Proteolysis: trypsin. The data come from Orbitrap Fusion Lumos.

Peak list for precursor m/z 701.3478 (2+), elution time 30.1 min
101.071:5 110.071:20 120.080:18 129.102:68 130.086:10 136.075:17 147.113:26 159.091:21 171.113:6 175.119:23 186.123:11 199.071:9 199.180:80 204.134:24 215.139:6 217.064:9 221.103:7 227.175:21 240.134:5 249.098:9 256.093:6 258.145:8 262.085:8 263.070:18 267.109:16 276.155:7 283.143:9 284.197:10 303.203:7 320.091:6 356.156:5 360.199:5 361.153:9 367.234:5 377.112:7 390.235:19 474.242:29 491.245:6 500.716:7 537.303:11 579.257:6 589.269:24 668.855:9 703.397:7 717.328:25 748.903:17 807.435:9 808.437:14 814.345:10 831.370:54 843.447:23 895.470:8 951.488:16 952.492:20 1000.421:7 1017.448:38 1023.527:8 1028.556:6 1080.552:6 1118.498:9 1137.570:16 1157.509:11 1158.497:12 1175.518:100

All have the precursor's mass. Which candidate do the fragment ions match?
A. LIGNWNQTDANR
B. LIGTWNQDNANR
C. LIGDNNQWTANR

LIGTWNQDNANR, option B.

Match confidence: 0.99
Fragment annotation:
175.119 y1
360.199 y3
474.242 y4
589.269 y5
717.328 y6
831.370 y7
1017.448 y8
1118.498 y9
1175.518 y10
227.175 b2
284.197 b3
814.345 y7-NH3
1000.421 y8-NH3
500.716 y8-NH3 2+
1157.509 y10-H2O
1158.497 y10-NH3
579.257 y10-H2O 2+
367.234 b4-H2O
199.180 a2
171.113 IG internal
101.071 immonium Q
159.091 immonium W